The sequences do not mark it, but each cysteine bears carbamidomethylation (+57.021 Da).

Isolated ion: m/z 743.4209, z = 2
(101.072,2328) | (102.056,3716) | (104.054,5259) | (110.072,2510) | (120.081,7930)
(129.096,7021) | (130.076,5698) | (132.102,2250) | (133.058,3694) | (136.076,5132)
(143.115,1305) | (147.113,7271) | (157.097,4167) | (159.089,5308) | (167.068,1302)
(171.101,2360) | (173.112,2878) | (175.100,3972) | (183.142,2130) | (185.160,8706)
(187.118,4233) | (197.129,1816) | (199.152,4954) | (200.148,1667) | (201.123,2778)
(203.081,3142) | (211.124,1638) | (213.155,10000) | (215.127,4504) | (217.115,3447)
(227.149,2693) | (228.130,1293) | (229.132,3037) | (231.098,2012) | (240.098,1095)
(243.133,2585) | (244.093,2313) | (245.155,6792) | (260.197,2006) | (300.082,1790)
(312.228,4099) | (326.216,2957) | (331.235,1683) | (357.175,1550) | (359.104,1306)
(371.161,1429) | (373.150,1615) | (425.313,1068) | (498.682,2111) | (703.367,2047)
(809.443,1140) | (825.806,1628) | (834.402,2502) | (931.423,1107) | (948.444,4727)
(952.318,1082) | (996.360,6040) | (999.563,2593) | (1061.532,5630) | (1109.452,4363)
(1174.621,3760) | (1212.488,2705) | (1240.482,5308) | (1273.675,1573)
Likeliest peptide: VLVLLNMLDNVDK
P(correct): 99%
Modifications: none; Monoisotopic mass: 1484.8273 Da; Precursor error: -0.0 ppm; Matched intensity: 18%; Bond coverage: 7 of 12; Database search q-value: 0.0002; Source protein: Protein LEG1 homolog (LEG1, Q6P5S2); Position in protein: 290-302; Species: Homo sapiens
Peak identities: y1+ 147.113, y6+ 703.367, y7+ 834.402, y8+ 948.444, y9+ 1061.532, y10+ 1174.621, y11+ 1273.675, b3+ 312.228, b4+ 425.313, y8-NH3+ 931.423, imm M 104.054

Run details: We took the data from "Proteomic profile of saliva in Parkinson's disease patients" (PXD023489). The biological material was derived from Homo sapiens. Conditions of this sample: material: saliva. enzyme=trypsin. Spectra from Q Exactive.